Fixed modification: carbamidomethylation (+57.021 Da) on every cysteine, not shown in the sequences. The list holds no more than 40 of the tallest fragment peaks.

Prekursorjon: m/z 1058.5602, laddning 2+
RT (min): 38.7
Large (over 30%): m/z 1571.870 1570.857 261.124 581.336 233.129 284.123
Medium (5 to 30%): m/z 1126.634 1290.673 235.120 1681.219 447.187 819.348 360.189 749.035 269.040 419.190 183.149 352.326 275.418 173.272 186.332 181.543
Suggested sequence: DAPYVPLAYPYSVVPHLSK
Assignment confidence: 90%
Modifications: none
Molecular formula: C102H150N22O27
Precursor error: +0.8 ppm
Order taken from the database: D1-P3, P6-Y9, P10-V14, P15-K19
Assignments:
284.123 b3+
360.189 int(PYV)
419.190 a4+
447.187 b4+
581.336 y5+
1126.634 y10+
1570.857 y14+
1571.870 y14+ iso1

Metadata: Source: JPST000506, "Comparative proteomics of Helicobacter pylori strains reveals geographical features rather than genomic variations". Recorded for this sample: organism: Helicobacter pylori. Protease for the digest: trypsin.